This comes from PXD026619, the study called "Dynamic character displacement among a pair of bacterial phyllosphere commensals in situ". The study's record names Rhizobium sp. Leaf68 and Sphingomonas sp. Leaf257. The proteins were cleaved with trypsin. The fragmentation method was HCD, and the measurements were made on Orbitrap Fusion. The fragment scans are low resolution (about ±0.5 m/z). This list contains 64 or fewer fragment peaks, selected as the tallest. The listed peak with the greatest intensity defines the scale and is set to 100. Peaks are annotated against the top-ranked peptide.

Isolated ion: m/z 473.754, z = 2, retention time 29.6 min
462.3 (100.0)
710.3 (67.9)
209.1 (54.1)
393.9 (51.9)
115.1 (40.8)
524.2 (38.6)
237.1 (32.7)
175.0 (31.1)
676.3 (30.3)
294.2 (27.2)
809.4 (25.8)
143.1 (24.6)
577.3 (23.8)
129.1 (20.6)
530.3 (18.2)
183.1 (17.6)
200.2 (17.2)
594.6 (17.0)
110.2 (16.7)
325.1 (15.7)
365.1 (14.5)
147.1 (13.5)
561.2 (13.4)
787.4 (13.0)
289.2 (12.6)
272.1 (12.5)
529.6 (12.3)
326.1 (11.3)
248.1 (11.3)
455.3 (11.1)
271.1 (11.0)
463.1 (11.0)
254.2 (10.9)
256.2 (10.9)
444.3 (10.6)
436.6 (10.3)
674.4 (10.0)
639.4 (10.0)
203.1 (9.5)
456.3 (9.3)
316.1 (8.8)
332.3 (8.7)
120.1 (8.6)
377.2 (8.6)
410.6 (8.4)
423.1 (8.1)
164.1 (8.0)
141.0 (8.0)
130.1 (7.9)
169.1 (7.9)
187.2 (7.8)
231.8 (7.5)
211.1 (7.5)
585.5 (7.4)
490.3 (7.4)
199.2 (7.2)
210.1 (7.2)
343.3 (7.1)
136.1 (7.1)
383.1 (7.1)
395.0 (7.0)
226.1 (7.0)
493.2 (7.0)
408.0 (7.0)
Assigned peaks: 147.1 = y1 +K, 294.2 = y2 +F, 365.1 = y3 +A, 462.3 = y4 +P, 231.8 = y4^2, 577.3 = y5 +D, 289.2 = y5^2, 676.3 = y6 +V, 143.1 = b2 +AA, 271.1 = b3 +Q, 129.1 = y1-H2O, 787.4 = y7-NH3, 393.9 = y7-H2O^2, 254.2 = b3-NH3, 115.1 = a2, 120.1 = Imm-F
Call: AAQVDPAFK, 99%
Elemental formula: C43H67N11O13 | Calculated monoisotopic mass: 945.4920 Da | Intensity explained: 38% | Source protein: Tryptophan synthase beta chain (trpB, A0A7Y7QUA4) | Neutral mass: 945.493 Da | Stretches of unproven order: none